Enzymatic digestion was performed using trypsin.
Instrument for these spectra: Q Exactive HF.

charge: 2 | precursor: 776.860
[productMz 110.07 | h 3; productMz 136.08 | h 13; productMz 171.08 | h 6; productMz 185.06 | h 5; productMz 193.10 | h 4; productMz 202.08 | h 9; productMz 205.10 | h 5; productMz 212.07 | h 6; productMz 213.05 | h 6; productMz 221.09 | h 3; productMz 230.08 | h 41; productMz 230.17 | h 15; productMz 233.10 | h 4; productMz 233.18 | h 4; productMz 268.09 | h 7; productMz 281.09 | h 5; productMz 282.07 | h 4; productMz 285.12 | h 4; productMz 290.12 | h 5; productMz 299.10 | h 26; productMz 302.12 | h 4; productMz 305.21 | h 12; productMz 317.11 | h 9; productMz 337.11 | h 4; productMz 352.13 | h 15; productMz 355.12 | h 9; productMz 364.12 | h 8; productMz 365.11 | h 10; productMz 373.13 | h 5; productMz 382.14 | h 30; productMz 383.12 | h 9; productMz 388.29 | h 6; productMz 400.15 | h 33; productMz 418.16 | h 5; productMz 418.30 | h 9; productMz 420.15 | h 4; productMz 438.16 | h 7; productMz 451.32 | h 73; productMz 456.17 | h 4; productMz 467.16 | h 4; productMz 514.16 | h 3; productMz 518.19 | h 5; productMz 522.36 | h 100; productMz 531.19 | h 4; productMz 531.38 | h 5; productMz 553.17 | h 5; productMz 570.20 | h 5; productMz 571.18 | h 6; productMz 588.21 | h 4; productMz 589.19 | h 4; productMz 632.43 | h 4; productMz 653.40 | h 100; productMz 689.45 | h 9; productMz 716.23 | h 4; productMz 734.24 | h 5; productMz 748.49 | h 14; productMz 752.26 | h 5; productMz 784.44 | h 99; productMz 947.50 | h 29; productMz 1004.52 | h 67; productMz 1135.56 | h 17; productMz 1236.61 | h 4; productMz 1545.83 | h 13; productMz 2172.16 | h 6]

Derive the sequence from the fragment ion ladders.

Precursor neutral mass is 1551.705 Da (m/z 776.860, charge state 2+).

Beginning at water plus a proton (19.018), read the y ions from the C-terminus:
y1 451.32: +432.30 = K(+304.21)
y2 522.36: +71.04 = A
y3 653.40: +131.04 = M
y4 784.44: +131.04 = M
y5 947.50: +163.06 = Y
y6 1004.52: +57.02 = G
y7 1135.56: +131.04 = M
y8 1236.61: +101.05 = T
Step from the final y ion to the whole peptide (MH+): 316.10 = unidentified residues

b series, N-terminal residue first, counted from a proton (1.007):
b2 230.08: +229.07 = tentatively D + N, order unknown
b3 317.11: +87.03 = S
b4 418.16: +101.05 = T

Reading, N- to C-terminus: [229.07 Da]STMGYMMAK[TMTpro] (unresolved stretches are given as masses).

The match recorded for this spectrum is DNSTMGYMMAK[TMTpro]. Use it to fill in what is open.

229.07 = DN (calculated 229.070)
Peptide mass: 1551.706 Da (calculated).

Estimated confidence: confident
What each peak is:
451.32: y1
522.36: y2
653.40: y3
784.44: y4
947.50: y5
1004.52: y6
1135.56: y7
1236.61: y8
230.08: b2
317.11: b3
418.16: b4
212.07: b2-H2O
213.05: b2-NH3
299.10: b3-H2O
400.15: b4-H2O
531.19: b5-H2O
588.21: b6-H2O
589.19: b6-NH3
752.26: b7-NH3
202.08: a2
193.10: GY-CO internal
205.10: TM-CO internal
221.09: GY internal
233.10: TM internal
290.12: TMG internal
352.13: MGY internal
136.08: immonium Y
305.21: cleaved tag